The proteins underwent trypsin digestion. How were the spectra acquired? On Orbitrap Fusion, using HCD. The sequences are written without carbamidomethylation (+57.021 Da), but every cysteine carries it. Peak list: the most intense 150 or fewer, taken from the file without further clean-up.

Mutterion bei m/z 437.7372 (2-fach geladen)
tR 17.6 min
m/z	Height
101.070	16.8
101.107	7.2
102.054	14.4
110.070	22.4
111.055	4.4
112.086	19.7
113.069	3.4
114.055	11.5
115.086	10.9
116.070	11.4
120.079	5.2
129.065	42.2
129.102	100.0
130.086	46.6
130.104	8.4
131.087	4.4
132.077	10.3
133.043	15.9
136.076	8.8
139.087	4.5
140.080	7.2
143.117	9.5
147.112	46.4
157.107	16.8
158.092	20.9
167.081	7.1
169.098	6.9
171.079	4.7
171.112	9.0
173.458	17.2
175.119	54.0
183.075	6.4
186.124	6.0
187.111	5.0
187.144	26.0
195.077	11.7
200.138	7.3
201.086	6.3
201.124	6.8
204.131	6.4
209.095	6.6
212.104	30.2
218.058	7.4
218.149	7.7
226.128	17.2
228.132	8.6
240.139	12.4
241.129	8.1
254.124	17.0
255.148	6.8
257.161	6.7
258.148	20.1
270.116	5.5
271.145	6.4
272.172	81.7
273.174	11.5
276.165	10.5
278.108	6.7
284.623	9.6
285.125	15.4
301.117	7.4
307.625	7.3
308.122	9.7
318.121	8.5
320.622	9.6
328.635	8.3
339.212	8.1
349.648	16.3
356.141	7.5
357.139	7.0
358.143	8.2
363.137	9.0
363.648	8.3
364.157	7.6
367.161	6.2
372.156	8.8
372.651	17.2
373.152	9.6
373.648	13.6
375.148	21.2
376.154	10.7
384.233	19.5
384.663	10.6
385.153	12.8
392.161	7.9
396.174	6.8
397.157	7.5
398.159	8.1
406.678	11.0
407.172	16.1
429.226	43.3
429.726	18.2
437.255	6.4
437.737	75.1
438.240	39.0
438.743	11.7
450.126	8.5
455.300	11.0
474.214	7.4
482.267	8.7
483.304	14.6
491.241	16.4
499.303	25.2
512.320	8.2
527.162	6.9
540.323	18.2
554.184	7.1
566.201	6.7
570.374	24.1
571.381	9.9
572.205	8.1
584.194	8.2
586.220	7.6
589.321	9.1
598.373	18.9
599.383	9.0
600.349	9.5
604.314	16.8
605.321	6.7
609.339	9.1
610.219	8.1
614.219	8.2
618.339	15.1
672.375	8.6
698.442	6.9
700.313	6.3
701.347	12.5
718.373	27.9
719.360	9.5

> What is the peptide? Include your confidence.
RNIVGCR (99%)

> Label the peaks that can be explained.
175.119: y1 +R, 491.241: y4 +VGC, 604.314: y5 +I, 718.373: y6 +N, 384.233: b3 +RNI, 483.304: b4 +V, 540.323: b5 +G, 157.107: y1-H2O, 158.092: y1-NH3, 318.121: y2-NH3, 375.148: y3-NH3, 474.214: y4-NH3, 701.347: y6-NH3, 254.124: b2-NH3, 429.226: parent-NH3++, 437.737: parent++, 112.086: immonium R-NH3, 133.043: immonium C(cam), 376.154: y3-NH3 13C, 429.726: parent-NH3++ 13C, 438.240: parent++ 13C, 438.743: parent++ 13C2, 605.321: y5 13C

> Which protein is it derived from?
Spindlin-1 (Spin1, Q61142), residues 51 to 57; number of other genes with the same peptide: 21.

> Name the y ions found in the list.
y1, y4, y5 and y6.

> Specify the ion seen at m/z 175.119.
m/z 175.119: y1, the last residue (R), charge 1+.

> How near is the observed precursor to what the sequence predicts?
Referenced to the computed m/z of 437.7374, the error is -0.5 ppm.